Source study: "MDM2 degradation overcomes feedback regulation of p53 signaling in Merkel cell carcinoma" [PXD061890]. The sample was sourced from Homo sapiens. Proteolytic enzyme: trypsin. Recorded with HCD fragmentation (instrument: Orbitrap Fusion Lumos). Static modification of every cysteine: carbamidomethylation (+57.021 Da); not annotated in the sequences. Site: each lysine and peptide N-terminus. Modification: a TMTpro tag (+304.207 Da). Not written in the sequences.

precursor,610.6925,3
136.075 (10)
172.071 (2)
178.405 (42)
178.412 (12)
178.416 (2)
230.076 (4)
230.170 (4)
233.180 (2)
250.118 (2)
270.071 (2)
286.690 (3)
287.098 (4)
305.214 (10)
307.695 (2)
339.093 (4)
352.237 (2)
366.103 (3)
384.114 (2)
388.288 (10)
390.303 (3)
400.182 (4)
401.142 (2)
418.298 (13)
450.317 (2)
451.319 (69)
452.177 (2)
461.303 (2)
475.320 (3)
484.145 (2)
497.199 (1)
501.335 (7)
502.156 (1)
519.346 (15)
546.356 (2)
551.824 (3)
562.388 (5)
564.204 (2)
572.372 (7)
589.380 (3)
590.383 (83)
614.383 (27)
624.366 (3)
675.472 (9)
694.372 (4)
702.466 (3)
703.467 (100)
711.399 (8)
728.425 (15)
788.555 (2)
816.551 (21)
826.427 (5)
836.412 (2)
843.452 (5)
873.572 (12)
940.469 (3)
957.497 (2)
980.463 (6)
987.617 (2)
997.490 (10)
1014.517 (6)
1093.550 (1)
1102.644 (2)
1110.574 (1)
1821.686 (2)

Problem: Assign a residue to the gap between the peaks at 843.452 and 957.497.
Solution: gap=114.045; residue=asparagine (N); residue mass=114.043

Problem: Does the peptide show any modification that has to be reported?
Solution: Modifications to report: none.

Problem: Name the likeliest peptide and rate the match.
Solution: LTALLGNDNYK [confident, 99%]

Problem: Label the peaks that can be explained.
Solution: 451.319 is y1; 614.383 is y2; 307.695 is y2 2+; 728.425 is y3; 843.452 is y4; 957.497 is y5; 1014.517 is y6; 418.298 is b1; 519.346 is b2; 590.383 is b3; 703.467 is b4; 816.551 is b5; 873.572 is b6; 987.617 is b7; 1102.644 is b8; 711.399 is y3-NH3; 826.427 is y4-NH3; 940.469 is y5-NH3; 997.490 is y6-NH3; 1110.574 is y7-NH3; 501.335 is b2-H2O; 572.372 is b3-H2O; 390.303 is a1; 562.388 is a3; 675.472 is a4; 788.555 is a5; 172.071 is int. GN; 230.076 is int. ND; 287.098 is int. GND; 400.182 is int. LGND; 401.142 is int. GNDN; 136.075 is immonium Y; 305.214 is cleaved tag